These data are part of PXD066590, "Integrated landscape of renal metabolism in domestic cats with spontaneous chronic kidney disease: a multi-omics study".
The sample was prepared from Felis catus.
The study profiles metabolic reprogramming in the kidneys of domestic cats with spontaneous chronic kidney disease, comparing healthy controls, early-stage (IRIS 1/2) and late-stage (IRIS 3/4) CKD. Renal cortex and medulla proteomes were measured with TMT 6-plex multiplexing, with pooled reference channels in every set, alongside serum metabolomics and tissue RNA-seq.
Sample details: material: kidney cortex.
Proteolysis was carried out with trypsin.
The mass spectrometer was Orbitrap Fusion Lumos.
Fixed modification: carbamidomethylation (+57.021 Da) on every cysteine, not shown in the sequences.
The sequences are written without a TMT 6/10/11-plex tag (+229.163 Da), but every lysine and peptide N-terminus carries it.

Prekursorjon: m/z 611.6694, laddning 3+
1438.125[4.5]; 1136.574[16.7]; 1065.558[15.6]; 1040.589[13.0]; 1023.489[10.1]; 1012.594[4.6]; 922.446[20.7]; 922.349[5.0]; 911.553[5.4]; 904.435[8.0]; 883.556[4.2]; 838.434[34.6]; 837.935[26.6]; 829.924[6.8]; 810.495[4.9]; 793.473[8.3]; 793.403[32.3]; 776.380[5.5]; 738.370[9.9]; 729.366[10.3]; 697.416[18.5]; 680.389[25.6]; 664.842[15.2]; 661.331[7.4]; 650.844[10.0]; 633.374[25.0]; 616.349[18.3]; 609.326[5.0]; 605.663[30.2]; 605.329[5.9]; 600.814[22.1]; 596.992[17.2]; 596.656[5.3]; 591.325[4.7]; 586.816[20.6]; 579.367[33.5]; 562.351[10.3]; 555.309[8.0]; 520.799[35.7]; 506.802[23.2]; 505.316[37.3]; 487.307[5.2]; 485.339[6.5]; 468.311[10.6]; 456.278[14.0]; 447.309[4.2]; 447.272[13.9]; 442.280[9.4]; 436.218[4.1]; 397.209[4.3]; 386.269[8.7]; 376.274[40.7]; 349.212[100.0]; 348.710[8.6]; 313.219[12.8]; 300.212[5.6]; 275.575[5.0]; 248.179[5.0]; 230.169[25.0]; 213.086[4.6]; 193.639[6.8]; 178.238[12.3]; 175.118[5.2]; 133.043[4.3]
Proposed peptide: RVPDITECQEK, probability 99%
Modified residues: only the fixed ones
Monoisotopic mass: 1831.9868 Da
Precursor mass error: -0.2 ppm
Protein: NADH dehydrogenase [ubiquinone] 1 beta subcomplex subunit 10 (NDUFB10, A0ABI7WCT0)
Protein's organism: Felis catus
Precursor neutral mass: 1831.986 Da
Peak identities: 376.274 is y1 | 505.316 is y2 | 633.374 is y3 | 793.403 is y4 | 397.209 is y4²⁺ | 922.446 is y5 | 1023.489 is y6 | 1136.574 is y7 | 386.269 is b1 | 193.639 is b1²⁺ | 485.339 is b2 | 697.416 is b4 | 349.212 is b4²⁺ | 810.495 is b5 | 911.553 is b6 | 456.278 is b6²⁺ | 1040.589 is b7 | 520.799 is b7²⁺ | 600.814 is b8²⁺ | 664.842 is b9²⁺ | 729.366 is b10²⁺ | 487.307 is y2-H2O | 616.349 is y3-NH3 | 776.380 is y4-NH3 | 904.435 is y5-H2O | 468.311 is b2-NH3 | 680.389 is b4-NH3 | 793.473 is b5-NH3 | 447.272 is b6-H2O²⁺ | 883.556 is a6 | 1012.594 is a7 | 605.663 is precursor-H2O³⁺ | 213.086 is int(PD) | 133.043 is immonium C(cam) | 230.169 is intact tag